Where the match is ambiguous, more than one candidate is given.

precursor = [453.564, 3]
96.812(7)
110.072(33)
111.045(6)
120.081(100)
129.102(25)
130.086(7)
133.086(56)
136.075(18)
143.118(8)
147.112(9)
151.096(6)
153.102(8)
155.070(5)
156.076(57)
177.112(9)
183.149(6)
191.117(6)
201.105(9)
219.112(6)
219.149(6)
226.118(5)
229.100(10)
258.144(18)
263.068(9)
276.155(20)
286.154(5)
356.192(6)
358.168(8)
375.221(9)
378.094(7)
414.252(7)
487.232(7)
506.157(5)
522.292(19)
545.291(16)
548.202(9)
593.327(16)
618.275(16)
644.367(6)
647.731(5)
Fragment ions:
y1 +H	156.076
y3 +SL	356.192
y4 +M	487.232
y5 +M	618.275
y6++ +P	358.168
b3 +KWV	414.252
b4 +M	545.291
b5 +V	644.367
Imm-H	110.072
Likeliest peptide: KWVMVPMMSLH
P(correct): 99%
Modified residues: none | Explained intensity: 26% | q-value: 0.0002 | Protein: Alpha-1-antichymotrypsin (SERPINA3, P01011) | Location: 237-247 | Observed mass: 1357.670 Da | Stretches of unproven order: K1-V3, S9-L10

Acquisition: Species sampled: Homo sapiens. Sample details: material: cerebrospinal fluid. The protease used was trypsin. MS/MS acquired on Q Exactive. Fragment m/z values are singly charged equivalents where a charge could be assigned, and as recorded otherwise.